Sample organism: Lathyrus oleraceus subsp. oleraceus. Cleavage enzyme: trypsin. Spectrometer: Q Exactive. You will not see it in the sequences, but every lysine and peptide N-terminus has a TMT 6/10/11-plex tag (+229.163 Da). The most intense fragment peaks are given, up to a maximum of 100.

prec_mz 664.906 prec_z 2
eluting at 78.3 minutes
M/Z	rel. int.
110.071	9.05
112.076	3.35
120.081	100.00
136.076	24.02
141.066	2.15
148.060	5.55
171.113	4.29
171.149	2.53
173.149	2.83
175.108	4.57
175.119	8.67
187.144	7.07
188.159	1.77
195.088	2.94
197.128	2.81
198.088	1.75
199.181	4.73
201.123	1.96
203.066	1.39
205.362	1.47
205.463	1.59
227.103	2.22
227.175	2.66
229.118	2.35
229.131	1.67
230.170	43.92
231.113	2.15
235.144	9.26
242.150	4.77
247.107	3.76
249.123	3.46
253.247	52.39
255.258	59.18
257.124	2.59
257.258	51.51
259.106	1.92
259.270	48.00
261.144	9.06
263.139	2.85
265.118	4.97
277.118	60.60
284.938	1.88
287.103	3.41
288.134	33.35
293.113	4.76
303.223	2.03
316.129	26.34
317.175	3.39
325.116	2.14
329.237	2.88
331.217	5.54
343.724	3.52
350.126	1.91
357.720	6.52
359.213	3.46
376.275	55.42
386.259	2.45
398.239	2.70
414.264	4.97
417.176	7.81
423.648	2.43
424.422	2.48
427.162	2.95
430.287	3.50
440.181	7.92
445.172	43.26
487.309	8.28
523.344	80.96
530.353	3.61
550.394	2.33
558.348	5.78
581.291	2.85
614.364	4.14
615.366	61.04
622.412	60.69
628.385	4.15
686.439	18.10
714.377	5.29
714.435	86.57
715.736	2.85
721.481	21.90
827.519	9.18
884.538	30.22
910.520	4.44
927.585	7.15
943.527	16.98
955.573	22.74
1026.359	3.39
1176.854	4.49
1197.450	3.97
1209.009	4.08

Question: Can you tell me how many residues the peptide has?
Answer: Its length is 12 residues.

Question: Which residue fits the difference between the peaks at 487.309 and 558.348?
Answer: The observed gap, 71.039, agrees with the residue mass of alanine (A), 71.037.

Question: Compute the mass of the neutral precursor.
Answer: Taking the proton mass 1.00728 off the m/z and then multiplying by 2 gives 1327.797 Da.

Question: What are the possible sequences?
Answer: TVGAGVIGAIIE
ID confidence: firm

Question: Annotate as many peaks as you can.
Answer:
* 148.060 = y1+
* 230.170 = tag ion
* 261.144 = y2+
* 303.223 = a1+
* 331.217 = b1+
* 430.287 = b2+
* 487.309 = b3+
* 530.353 = a4+
* 558.348 = b4+
* 615.366 = b5+
* 686.439 = a6+
* 714.435 = b6+
* 827.519 = b7+
* 884.538 = b8+
* 927.585 = a9+
* 955.573 = b9+

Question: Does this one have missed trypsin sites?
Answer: No.

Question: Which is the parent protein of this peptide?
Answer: Elongation factor Tu, chloroplastic (tufA, O24310, Pisum sativum), residues 477 to 488; it is shared, with other genes numbering 1.

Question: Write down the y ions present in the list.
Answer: y1 and y2.